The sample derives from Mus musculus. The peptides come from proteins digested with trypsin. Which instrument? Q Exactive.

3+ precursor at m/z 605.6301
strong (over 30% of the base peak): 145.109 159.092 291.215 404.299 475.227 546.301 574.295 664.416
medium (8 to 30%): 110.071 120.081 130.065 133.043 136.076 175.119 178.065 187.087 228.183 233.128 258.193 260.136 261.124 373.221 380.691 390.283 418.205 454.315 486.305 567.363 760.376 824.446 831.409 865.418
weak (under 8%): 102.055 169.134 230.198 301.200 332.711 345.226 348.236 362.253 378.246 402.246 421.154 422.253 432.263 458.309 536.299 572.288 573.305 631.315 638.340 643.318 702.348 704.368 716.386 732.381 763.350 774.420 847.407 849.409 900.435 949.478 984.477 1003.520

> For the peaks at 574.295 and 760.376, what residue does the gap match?
Between the peaks lies a gap of 186.081, matching tryptophan (W), for which the residue mass is 186.079.

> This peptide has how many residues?
The peptide has 13 residues.

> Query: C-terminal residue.
K (lysine).

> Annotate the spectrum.
291.22 [y1 +K[iTRAQ4plex]]; 404.30 [y2 +L]; 567.36 [y3 +Y]; 664.42 [y4 +P]; 332.71 [y4^2]; 824.45 [y5 +C[Carbamidomethyl]]; 984.48 [y6 +C[Carbamidomethyl]]; 260.14 [b1 +[iTRAQ4plex]-D]; 418.21 [b3 +SA]; 475.23 [b4 +G]; 574.30 [b5 +V]; 760.38 [b6 +W]; 831.41 [b7 +A]; 546.30 [a5]; 732.38 [a6]; 233.13 [int. PY-CO]; 261.12 [int. PY]; 421.15 [int. C[Carbamidomethyl]PY]; 133.04 [imm(C(cam))]; 136.08 [imm(Y)]; 159.09 [imm(W)]; 145.11 [intact tag]

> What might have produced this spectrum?
[iTRAQ4plex]-DSAGVWAC[Carbamidomethyl]C[Carbamidomethyl]PYLK[iTRAQ4plex] (secure)

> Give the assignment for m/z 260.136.
The ion b1 accounts for m/z 260.136: the first residue (D), charge 1+.